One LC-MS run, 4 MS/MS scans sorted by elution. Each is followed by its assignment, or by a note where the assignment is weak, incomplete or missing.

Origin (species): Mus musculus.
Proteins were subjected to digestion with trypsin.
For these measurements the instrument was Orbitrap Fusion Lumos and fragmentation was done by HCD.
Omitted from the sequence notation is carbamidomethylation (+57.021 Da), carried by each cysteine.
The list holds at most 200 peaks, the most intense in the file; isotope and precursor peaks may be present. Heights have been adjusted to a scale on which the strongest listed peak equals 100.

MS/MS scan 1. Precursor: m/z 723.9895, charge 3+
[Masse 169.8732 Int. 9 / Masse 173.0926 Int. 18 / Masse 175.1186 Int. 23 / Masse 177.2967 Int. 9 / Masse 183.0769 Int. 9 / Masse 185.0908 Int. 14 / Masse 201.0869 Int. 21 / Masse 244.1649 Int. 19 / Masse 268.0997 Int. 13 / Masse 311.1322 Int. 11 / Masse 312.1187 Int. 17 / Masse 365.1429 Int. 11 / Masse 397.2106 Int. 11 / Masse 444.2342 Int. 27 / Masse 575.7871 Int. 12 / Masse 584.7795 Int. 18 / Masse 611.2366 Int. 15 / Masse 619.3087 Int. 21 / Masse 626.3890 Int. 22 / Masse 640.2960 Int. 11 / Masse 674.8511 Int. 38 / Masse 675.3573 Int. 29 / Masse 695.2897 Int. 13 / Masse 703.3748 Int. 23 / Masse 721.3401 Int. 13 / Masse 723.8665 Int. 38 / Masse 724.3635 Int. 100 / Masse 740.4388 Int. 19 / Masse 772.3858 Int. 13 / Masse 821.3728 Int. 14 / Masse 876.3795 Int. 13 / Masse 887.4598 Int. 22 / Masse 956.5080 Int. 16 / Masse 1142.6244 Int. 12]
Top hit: EAEAQAAMEANSEGS(ph)LTRPK
Estimated confidence: 0.60
Close rivals: EAEAQAAMEANSEGSLT(ph)RPK (confidence 0.25)
Too few site-determining ions to place the modification firmly.
From protein: Complexin-1 (Cplx1, P63040)
Protein positions: 79-98
Assignments (best match):
ion	m/z
a2	173.0926
b2-H2O	183.0769
b2	201.0869
y2	244.1649
b3-H2O	312.1187
y10++	584.7795
y7-H3PO4	740.4388
y15-H3PO4++	772.3858
y15++	821.3728
y16-H2O++	876.3795
y9-H3PO4	956.5080

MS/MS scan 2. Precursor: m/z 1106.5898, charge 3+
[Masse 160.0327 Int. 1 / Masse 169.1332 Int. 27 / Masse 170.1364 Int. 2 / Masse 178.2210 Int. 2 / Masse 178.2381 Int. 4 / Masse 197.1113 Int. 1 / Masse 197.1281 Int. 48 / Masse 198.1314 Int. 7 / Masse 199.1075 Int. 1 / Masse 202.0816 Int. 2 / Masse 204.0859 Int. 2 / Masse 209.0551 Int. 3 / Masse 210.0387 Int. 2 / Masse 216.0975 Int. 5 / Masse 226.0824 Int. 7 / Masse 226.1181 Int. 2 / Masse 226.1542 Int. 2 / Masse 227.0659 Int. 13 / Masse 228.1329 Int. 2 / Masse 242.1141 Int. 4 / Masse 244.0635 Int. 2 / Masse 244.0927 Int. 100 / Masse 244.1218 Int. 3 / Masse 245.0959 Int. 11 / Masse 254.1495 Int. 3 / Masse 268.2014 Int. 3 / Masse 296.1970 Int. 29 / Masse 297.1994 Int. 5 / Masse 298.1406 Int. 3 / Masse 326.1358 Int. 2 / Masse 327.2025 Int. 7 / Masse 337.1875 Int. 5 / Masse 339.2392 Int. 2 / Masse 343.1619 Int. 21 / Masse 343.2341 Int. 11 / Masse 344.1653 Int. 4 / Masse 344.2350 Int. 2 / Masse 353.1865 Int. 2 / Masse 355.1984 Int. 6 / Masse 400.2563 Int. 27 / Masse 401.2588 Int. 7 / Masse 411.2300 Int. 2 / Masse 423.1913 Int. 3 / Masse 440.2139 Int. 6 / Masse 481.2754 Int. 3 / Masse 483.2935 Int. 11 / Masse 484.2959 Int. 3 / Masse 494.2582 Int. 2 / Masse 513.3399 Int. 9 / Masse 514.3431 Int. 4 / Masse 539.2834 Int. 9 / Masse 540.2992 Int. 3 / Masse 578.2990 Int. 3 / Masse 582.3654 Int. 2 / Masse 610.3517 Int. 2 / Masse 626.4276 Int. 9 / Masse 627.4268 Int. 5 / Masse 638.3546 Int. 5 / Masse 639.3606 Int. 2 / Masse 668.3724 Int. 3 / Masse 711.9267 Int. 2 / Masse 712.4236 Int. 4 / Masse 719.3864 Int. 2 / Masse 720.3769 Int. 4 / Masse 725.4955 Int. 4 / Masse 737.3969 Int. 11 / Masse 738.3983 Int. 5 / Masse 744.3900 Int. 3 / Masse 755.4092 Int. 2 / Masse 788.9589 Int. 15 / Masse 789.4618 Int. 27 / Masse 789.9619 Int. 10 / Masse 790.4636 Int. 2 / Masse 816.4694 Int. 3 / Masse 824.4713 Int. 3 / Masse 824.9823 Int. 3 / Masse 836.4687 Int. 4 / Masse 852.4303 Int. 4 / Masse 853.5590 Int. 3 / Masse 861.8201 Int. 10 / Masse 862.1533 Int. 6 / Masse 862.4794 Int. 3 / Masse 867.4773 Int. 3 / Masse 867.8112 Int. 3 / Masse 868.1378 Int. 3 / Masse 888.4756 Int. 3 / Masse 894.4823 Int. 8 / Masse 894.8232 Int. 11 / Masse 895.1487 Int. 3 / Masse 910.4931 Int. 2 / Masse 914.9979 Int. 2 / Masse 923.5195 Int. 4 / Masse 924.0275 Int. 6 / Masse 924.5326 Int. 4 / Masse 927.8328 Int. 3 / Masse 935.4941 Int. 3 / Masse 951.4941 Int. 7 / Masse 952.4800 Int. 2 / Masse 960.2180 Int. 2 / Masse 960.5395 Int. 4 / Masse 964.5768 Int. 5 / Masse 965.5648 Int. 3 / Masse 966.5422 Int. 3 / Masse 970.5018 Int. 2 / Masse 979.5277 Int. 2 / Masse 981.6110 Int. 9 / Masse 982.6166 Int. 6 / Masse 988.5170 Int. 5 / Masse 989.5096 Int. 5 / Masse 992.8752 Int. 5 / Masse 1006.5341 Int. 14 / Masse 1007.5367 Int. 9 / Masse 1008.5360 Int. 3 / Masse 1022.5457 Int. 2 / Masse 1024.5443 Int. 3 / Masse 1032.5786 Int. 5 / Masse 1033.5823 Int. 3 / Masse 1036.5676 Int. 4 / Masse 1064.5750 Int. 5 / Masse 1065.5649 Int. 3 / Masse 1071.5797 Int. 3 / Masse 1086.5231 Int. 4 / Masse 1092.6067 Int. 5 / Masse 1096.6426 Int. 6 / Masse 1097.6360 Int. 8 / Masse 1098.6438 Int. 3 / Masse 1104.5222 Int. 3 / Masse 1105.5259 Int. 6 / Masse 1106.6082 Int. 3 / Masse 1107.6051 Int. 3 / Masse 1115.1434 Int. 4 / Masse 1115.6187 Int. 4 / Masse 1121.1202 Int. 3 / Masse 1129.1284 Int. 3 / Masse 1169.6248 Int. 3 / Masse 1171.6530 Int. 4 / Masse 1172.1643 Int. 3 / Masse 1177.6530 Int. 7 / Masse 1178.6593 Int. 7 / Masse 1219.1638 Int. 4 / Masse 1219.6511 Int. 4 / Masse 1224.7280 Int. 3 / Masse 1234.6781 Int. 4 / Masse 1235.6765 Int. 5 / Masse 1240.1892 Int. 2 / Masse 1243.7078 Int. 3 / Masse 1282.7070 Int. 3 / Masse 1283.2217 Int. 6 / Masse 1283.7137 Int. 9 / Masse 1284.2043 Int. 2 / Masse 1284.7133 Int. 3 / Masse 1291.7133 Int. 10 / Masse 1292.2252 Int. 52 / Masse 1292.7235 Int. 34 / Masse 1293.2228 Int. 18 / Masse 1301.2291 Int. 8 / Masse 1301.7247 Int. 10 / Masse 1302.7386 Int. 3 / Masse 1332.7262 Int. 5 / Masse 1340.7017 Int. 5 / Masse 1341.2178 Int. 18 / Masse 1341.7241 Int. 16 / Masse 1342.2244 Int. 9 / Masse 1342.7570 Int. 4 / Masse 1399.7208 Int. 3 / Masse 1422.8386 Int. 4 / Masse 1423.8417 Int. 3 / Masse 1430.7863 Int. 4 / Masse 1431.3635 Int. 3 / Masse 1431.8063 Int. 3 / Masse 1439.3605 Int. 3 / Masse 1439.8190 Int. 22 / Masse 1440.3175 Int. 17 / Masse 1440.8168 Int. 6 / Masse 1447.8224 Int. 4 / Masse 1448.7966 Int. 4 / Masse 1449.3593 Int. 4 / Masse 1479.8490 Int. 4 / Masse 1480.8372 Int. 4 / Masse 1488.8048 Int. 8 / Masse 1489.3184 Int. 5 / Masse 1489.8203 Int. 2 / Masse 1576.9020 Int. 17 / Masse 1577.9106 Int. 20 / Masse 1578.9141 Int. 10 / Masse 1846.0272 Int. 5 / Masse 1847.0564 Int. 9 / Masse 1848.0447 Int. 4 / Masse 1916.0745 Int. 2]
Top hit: DQVPVVPGSLKGQS(ph)PTAPGPTKDQGAVLLGPVK
Estimated confidence: 0.90
Close rivals: DQVPVVPGS(ph)LKGQSPTAPGPTKDQGAVLLGPVK (confidence 0.05)
Too few site-determining ions to place the modification firmly.
Chemical formula: C144H242N39O48P
Precursor mass error: +1.3 ppm
From protein: Microtubule-associated protein 6 (Map6, Q7TSJ2)
Protein positions: 619-651
Assignments (best match):
ion	m/z
a2	216.0975
b2-H2O	226.0824
int APG	226.1181
b2-NH3	227.0659
int GAV	228.1329
int PGS	242.1141
b2	244.0927
b2 iso1	245.0959
int VPG	254.1495
int VPV	296.1970
int VPV iso1	297.1994
b3-NH3	326.1358
int PTK	327.2025
b3	343.1619
y3	343.2341
b3 iso1	344.1653
y3 iso1	344.2350
int PGSL	355.1984
y4	400.2563
y4 iso1	401.2588
b4-NH3	423.1913
b4	440.2139
int PGPTK	481.2754
int PGSLK	483.2935
int PGSLK iso1	484.2959
y5	513.3399
y5 iso1	514.3431
b5	539.2834
y11-NH3++	540.2992
y6	626.4276
y6 iso1	627.4268
b6	638.3546
b6 iso1	639.3606
y14++	711.9267
y14++ iso1	712.4236
y7	725.4955
y16++	788.9589
y16++ iso1	789.4618
y16++ iso2	789.9619
y16++ iso3	790.4636
y17++	824.4713
y9	853.5590
y19-NH3++	914.9979
y19++	923.5195
y19++ iso1	924.0275
y19++ iso2	924.5326
y10-NH3	964.5768
y10	981.6110
y10 iso1	982.6166
y11	1096.6426
b12	1177.6530
b12 iso1	1178.6593
y12	1224.7280
y27-H3PO4++	1291.7133
y27++	1340.7017
y14	1422.8386
y14 iso1	1423.8417
y29-H2O++	1430.7863
y15	1479.8490
y16	1576.9020
y16 iso1	1577.9106
y16 iso2	1578.9141
y19	1846.0272

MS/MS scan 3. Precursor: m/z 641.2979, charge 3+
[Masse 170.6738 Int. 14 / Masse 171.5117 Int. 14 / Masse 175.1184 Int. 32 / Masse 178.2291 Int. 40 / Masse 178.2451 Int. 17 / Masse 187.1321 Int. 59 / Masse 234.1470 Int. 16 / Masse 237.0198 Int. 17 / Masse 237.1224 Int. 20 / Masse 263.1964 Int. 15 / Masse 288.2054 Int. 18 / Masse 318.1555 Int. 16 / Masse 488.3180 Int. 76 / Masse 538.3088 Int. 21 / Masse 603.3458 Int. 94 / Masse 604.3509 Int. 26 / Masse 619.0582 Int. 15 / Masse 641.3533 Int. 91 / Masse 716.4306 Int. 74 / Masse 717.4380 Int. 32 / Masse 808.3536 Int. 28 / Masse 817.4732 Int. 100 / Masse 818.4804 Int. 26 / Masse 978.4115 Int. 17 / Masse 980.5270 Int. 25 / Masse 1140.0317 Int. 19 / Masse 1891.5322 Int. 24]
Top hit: TS(ph)SIADEGTYTLDSILR
Estimated confidence: 0.35
Close rivals: TSS(ph)IADEGTYTLDSILR (confidence 0.30); T(ph)SSIADEGTYTLDSILR (confidence 0.20); none of these (confidence 0.15)
Too few site-determining ions to place the modification firmly.
From protein: Unconventional myosin-Va (Myo5a, Q99104)
Protein positions: 1648-1664
Assignments (best match):
ion	m/z
y1	175.1184
y2	288.2054
y4	488.3180
y5	603.3458
y5 iso1	604.3509
y6	716.4306
y6 iso1	717.4380
y7	817.4732
y7 iso1	818.4804
y8	980.5270

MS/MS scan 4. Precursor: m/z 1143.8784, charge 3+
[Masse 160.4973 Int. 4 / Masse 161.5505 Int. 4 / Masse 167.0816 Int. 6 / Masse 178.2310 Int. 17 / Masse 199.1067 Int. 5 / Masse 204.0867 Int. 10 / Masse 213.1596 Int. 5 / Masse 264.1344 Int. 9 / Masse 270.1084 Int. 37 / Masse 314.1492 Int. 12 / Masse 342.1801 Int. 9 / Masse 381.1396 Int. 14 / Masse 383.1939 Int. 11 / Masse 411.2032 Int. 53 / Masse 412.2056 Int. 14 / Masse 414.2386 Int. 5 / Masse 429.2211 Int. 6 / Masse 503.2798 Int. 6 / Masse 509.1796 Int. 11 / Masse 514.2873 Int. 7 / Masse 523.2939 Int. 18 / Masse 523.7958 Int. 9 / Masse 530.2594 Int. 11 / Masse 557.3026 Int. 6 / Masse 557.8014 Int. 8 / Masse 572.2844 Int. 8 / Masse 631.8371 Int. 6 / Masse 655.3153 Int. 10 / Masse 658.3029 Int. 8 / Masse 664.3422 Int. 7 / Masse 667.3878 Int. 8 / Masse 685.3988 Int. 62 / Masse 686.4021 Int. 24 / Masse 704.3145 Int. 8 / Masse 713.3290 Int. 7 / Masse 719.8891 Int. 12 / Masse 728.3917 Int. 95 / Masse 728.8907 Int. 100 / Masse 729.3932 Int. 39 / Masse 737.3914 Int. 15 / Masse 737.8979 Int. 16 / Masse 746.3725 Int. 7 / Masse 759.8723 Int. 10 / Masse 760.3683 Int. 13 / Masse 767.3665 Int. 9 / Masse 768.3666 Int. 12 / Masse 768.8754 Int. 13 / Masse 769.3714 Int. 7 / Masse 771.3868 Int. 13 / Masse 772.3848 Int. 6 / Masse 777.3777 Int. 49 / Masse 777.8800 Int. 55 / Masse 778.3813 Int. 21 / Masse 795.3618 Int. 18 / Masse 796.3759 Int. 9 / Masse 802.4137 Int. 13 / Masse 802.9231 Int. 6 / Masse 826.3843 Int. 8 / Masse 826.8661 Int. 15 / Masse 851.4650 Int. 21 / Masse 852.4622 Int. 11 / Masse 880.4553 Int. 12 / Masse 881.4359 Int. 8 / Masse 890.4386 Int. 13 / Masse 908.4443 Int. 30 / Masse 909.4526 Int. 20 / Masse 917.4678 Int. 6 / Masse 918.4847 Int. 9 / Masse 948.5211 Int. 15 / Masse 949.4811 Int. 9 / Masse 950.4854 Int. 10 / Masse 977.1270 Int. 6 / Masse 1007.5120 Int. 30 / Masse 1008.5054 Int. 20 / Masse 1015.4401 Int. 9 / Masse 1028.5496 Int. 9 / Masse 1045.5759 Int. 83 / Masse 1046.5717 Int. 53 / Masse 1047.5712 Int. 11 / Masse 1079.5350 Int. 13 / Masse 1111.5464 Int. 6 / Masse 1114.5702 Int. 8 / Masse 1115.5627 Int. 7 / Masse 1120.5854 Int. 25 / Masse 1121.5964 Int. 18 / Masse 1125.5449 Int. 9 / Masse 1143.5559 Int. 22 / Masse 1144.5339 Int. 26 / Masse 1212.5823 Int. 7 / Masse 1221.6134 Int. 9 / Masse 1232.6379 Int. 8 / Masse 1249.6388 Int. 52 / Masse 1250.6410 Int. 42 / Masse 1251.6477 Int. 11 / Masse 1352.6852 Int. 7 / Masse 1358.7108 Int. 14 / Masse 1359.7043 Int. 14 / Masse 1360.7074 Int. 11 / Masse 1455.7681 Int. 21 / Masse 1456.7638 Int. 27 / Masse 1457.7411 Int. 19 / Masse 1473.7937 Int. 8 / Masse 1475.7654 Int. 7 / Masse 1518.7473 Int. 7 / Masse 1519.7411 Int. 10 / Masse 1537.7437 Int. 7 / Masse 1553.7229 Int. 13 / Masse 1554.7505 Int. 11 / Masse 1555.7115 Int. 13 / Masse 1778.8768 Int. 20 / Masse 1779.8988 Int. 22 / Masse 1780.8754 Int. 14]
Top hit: GIKDDEHIVLEPGDLFPPFS(ph)PPPS(ph)PRGEVK
Estimated confidence: 0.90
Chemical formula: C150H231N37O51P2
Precursor mass error: +1.1 ppm
From protein: Transmembrane protein 94 (Tmem94, Q7TSH8)
Protein positions: 202-231
Assignments:
ion	m/z
b4-NH3++	199.1067
int PGD	270.1084
int FPP	342.1801
int PGDL	383.1939
b4	414.2386
int PPFS(ph)	509.1796
y10-H3PO4++	523.2939
y10-H3PO4++ iso1	523.7958
int PGDLF	530.2594
y10++	572.2844
b6	658.3029
y6-H2O	667.3878
y6	685.3988
y6 iso1	686.4021
b14++	759.8723
b14++ iso1	760.3683
a7	767.3665
y14-H3PO4++	777.3777
y14-H3PO4++ iso1	777.8800
y14-H3PO4++ iso2	778.3813
b7	795.3618
y8-H3PO4	851.4650
y8-H3PO4 iso1	852.4622
a8	880.4553
b16-NH3++	881.4359
b8-H2O	890.4386
b8	908.4443
b8 iso1	909.4526
y9-H3PO4	948.5211
b9	1007.5120
y10-H3PO4	1045.5759
y10-H3PO4 iso1	1046.5717
y10-H3PO4 iso2	1047.5712
b10	1120.5854
b10 iso1	1121.5964
y10-H2O	1125.5449
y11-H3PO4	1212.5823
b11	1249.6388
b11 iso1	1250.6410
b11 iso2	1251.6477
b14	1518.7473
b14 iso1	1519.7411
b16	1778.8768